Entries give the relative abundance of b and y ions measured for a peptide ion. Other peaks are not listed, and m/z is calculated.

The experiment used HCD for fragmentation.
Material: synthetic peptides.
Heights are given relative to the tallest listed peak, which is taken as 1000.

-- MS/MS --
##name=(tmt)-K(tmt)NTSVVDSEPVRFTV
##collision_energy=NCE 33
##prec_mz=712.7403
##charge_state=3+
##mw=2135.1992
m/z (Th) | RA | annotation
:--- | :--- | :---
118.086 | 34 | y1
219.134 | 34 | y2
294.218 | 68 | b1(2+)
351.239 | 68 | b2(2+)
359.716 | 34 | y6(2+)
401.763 | 203 | b3(2+)
445.279 | 458 | b4(2+)
494.813 | 576 | b5(2+)
522.303 | 34 | y4
544.347 | 305 | b6(2+)
587.428 | 34 | b1
601.861 | 1000 | b7(2+)
621.372 | 34 | y5
645.377 | 169 | b8(2+)
709.898 | 644 | b9(2+)
718.425 | 525 | y6
758.425 | 51 | b10(2+)
807.959 | 51 | b11(2+)
847.467 | 34 | y7
889.551 | 34 | b4
934.499 | 441 | y8
988.619 | 17 | b5
1049.526 | 220 | y9
1148.595 | 186 | y10
1247.663 | 51 | y11

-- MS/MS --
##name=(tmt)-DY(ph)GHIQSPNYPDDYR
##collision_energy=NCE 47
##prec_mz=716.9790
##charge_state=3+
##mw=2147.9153
m/z (Th) | RA | annotation
:--- | :--- | :---
175.119 | 350 | y1
338.182 | 1000 | y2
345.197 | 270 | b1
391.657 | 390 | b4(2+)
448.199 | 20 | b5(2+)
453.209 | 160 | y3
512.229 | 30 | b6(2+)
568.236 | 50 | y4
588.227 | 200 | b2
645.248 | 370 | b3
665.289 | 90 | y5
782.307 | 220 | b4
828.352 | 30 | y6
895.391 | 10 | b5
942.395 | 30 | y7
1039.448 | 40 | y8
1126.480 | 20 | y9

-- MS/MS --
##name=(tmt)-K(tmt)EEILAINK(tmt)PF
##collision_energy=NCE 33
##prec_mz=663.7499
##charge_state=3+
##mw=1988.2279
m/z (Th) | RA | annotation
:--- | :--- | :---
263.139 | 341 | y2
294.218 | 34 | b1(2+)
358.739 | 136 | b2(2+)
423.260 | 625 | b3(2+)
424.266 | 23 | y5(2+)
479.802 | 489 | b4(2+)
536.344 | 761 | b5(2+)
571.863 | 1000 | b6(2+)
572.868 | 114 | y8(2+)
587.428 | 23 | b1
620.397 | 114 | y3
628.405 | 318 | b7(2+)
685.426 | 205 | b8(2+)
716.471 | 11 | b2
734.440 | 330 | y4
845.513 | 45 | b3
847.524 | 159 | y5
864.055 | 114 | b9(2+)
918.561 | 307 | y6
958.597 | 45 | b4
1031.645 | 80 | y7
1071.681 | 34 | b5
1142.719 | 68 | b6
1144.729 | 34 | y8
1255.803 | 23 | b7
1273.772 | 11 | y9
1369.846 | 11 | b8

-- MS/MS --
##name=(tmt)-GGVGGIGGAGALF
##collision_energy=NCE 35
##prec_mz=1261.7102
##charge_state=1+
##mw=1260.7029
m/z (Th) | RA | annotation
:--- | :--- | :---
287.192 | 120 | b1
344.213 | 310 | b2
443.282 | 230 | b3
500.303 | 310 | b4
557.324 | 1000 | b5
670.409 | 480 | b6
727.430 | 370 | b7
784.451 | 440 | b8
855.489 | 410 | b9
912.510 | 510 | b10
983.547 | 390 | b11

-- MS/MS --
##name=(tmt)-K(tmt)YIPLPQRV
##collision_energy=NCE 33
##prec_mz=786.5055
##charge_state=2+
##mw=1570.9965
m/z (Th) | RA | annotation
:--- | :--- | :---
274.187 | 120 | y2
480.818 | 60 | b4(2+)
499.299 | 430 | y4
537.360 | 460 | b5(2+)
587.428 | 600 | b1
649.915 | 140 | b7(2+)
709.436 | 990 | y6
727.966 | 790 | b8(2+)
750.491 | 480 | b2
822.520 | 210 | y7
863.576 | 1000 | b3
985.583 | 420 | y8
1073.712 | 690 | b5
1298.824 | 50 | b7

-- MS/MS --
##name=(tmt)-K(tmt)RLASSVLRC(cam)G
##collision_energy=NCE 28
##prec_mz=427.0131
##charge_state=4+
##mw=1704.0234
m/z (Th) | RA | annotation
:--- | :--- | :---
236.070 | 200 | y2
248.515 | 150 | b2(3+)
253.131 | 60 | y4(2+)
294.218 | 90 | b1(2+)
302.665 | 90 | y5(2+)
338.899 | 170 | b5(3+)
367.910 | 220 | b6(3+)
392.171 | 260 | y3
400.932 | 310 | b7(3+)
438.627 | 100 | b8(3+)
490.661 | 130 | b9(3+)
505.255 | 1000 | y4
551.361 | 220 | b6(2+)
600.895 | 250 | b7(2+)
604.324 | 220 | y5
691.356 | 160 | y6
778.388 | 110 | y7
849.425 | 70 | y8